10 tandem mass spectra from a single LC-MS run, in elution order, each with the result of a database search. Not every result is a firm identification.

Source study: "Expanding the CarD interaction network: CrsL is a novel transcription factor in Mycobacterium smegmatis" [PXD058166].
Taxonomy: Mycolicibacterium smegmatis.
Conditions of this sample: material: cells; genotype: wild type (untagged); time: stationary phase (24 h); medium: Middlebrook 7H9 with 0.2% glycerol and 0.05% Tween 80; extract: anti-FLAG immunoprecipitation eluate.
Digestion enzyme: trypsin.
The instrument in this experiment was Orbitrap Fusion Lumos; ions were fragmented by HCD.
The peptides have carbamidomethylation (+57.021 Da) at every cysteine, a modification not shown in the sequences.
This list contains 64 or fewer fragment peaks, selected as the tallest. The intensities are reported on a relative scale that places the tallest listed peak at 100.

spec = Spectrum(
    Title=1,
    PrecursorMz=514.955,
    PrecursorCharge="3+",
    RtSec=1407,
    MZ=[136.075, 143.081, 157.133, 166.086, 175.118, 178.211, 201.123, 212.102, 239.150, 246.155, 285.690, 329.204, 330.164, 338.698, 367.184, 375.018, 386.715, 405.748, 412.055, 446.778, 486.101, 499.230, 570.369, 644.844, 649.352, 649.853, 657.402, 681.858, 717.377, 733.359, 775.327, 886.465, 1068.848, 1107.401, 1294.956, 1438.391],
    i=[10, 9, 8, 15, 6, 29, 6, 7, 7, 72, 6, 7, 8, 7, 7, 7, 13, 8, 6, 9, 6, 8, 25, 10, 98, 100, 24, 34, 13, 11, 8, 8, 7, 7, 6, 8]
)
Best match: VRDIVRAPAGFDAR
Chance of being right: 60%
Next best: something else, probability 40%
Peak identities: 175.118 y1 | 246.155 y2 | 733.359 y7 | 367.184 y7++ | 405.748 b7++ | 649.352 b12++ | 239.150 b2-NH3 | 649.853 b12++ 13C

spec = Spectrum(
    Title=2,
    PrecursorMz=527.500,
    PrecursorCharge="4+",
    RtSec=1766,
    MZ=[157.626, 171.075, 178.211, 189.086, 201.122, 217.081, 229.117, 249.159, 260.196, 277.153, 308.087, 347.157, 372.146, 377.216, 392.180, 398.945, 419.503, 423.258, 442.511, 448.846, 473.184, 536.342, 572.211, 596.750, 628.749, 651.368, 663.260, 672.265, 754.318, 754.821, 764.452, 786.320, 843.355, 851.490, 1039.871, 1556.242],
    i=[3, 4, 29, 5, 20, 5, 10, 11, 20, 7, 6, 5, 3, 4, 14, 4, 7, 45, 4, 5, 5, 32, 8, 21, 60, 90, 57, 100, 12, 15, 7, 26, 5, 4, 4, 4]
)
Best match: SEM[Oxidation]HANRPDSDSLDIYLK
Chance of being right: 90%
Peak identities: 260.196 y2 | 423.258 y3 | 536.342 y4 | 651.368 y5 | 764.452 y6 | 851.490 y7 | 217.081 b2 | 572.211 b5 | 628.749 b11++ | 419.503 b11+++ | 672.265 b12++ | 786.320 b14++ | 663.260 b12-H2O++ | 189.086 a2 | 201.122 int(SL) | 229.117 int(LD) | 249.159 int(IY-CO) | 277.153 int(IY) | 392.180 int(DIY)

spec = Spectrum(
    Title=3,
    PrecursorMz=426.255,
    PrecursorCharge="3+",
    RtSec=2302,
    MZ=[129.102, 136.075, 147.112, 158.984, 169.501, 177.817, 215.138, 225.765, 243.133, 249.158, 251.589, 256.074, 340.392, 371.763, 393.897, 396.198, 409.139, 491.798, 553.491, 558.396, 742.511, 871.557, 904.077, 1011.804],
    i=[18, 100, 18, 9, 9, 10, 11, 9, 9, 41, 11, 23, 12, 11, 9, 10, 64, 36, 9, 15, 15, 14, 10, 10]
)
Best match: YLEEAIKLGIK
Chance of being right: 90%
Peak identities: 147.112 y1 | 558.396 y5 | 742.511 y7 | 371.763 y7++ | 871.557 y8 | 129.102 y1-H2O | 491.798 y9-H2O++ | 249.158 a2 | 215.138 int(LE-CO) | 243.133 int(LE) | 136.075 imm Y

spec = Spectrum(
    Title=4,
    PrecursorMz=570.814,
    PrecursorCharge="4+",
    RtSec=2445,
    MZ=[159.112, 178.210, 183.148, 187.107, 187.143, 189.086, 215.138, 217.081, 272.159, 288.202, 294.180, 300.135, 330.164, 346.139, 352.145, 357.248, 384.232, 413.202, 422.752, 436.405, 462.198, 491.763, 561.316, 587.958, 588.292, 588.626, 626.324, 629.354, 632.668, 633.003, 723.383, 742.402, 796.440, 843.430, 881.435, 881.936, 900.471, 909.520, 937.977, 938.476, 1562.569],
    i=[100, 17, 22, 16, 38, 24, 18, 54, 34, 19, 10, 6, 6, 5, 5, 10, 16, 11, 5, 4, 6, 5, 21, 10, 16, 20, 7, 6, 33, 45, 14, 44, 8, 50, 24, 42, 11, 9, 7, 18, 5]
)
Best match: TIGIPLSDPEGYKLTVNHAVR
Chance of being right: 90%
Peak identities: 796.440 y7 | 909.520 y8 | 629.354 y11++ | 742.402 y13++ | 843.430 y15++ | 632.668 y17+++ | 215.138 b2 | 272.159 b3 | 187.143 a2 | 413.202 int(PLSD) | 633.003 y17+++ 13C

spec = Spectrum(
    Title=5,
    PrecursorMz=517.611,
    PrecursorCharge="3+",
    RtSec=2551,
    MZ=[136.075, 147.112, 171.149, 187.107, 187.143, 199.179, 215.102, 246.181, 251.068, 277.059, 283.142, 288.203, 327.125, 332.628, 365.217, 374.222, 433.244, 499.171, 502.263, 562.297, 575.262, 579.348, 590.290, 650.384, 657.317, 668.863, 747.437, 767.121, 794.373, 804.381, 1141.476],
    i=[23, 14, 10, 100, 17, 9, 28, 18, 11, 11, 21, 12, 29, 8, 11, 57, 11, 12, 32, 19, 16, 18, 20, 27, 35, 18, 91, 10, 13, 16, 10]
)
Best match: DVAGKDAFPASFVVK
Chance of being right: 99%
Peak identities: 147.112 y1 | 246.181 y2 | 579.348 y5 | 650.384 y6 | 747.437 y7 | 374.222 y7++ | 668.863 y13++ | 215.102 b2 | 657.317 b7 | 804.381 b8 | 365.217 y7-H2O++ | 187.107 a2 | 433.244 int(SFVV) | 502.263 int(PASFV)

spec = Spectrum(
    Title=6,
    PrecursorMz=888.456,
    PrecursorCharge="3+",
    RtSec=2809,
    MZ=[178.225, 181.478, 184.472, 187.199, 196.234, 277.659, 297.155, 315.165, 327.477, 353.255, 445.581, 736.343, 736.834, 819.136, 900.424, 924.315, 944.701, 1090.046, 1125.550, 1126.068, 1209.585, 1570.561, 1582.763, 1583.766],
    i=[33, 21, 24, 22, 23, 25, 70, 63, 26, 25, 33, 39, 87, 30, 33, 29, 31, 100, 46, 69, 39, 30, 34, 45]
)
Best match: VNTVAPGLIDTPIYGEGEGSEAFKAK
Chance of being right: 60%
Next best: something else, probability 40%
Peak identities: 1209.585 y12 | 1582.763 y15 | 1090.046 y21++ | 1125.550 y22++ | 315.165 b3 | 297.155 b3-H2O | 1583.766 y15 13C

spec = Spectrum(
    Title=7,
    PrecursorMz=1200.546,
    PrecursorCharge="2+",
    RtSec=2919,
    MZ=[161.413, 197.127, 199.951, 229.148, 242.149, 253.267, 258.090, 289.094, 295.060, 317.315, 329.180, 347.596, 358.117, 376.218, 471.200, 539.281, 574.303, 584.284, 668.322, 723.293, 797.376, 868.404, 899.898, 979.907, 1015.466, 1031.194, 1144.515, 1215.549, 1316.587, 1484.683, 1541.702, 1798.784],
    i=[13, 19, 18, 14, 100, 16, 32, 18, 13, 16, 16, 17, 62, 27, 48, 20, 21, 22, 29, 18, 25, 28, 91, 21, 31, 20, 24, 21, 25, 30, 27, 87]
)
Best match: GALLSCPCGPATAEFAEEYTQK
Chance of being right: 99%
Peak identities: 376.218 y3 | 539.281 y4 | 668.322 y5 | 797.376 y6 | 868.404 y7 | 1015.466 y8 | 1144.515 y9 | 1215.549 y10 | 1316.587 y11 | 1484.683 y13 | 1541.702 y14 | 1798.784 y16 | 899.898 y16++ | 979.907 y17++ | 242.149 b3 | 584.284 b6-H2O | 258.090 int(CP)

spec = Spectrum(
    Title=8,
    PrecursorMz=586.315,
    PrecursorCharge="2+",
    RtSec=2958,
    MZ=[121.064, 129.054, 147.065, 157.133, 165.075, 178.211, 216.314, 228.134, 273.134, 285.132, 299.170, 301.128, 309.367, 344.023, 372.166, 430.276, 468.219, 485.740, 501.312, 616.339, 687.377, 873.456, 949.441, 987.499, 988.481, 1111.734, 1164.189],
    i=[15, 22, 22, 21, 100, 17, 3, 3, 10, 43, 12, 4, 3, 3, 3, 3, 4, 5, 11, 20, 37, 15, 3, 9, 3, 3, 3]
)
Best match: ALNWADALAAR
Chance of being right: 99%
Peak identities: 430.276 y4 | 501.312 y5 | 616.339 y6 | 687.377 y7 | 873.456 y8 | 987.499 y9 | 299.170 b3 | 485.740 y9-NH3++ | 468.219 b4-NH3 | 157.133 a2 | 372.166 int(NWA)

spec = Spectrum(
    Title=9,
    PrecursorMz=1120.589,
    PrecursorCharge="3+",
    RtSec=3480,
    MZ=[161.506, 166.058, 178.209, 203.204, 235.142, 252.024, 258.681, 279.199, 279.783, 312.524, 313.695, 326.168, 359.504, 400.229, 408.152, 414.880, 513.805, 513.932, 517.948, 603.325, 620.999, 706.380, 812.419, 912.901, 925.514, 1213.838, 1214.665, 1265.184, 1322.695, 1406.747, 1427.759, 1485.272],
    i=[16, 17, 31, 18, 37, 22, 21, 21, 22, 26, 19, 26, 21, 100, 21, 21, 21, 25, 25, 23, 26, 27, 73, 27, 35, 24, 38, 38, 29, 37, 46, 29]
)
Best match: VYENPIDTTVSVYRPNTTLAVTIPTVDPQR
Chance of being right: 60%
Next best: something else, probability 40%
Peak identities: 400.229 y3 | 812.419 y7 | 925.514 y8 | 1214.665 y22++ | 1265.184 y23++ | 1322.695 y24++ | 1427.759 y26++ | 235.142 a2 | 326.168 int(PID)

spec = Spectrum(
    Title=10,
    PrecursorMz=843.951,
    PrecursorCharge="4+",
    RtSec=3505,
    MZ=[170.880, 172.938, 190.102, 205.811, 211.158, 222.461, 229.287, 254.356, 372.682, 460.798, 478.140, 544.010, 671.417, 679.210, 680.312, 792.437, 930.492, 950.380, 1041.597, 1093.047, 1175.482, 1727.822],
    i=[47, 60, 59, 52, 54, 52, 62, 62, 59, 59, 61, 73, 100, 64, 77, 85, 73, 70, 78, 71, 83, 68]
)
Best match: VSELPKGQGFNAATLEFGDLVSAGVVDPAKVTR
Chance of being right: 60%
Next best: something else, probability 40%
Peak identities: 671.417 y6 | 1041.597 y10 | 792.437 y16++ | 930.492 y18++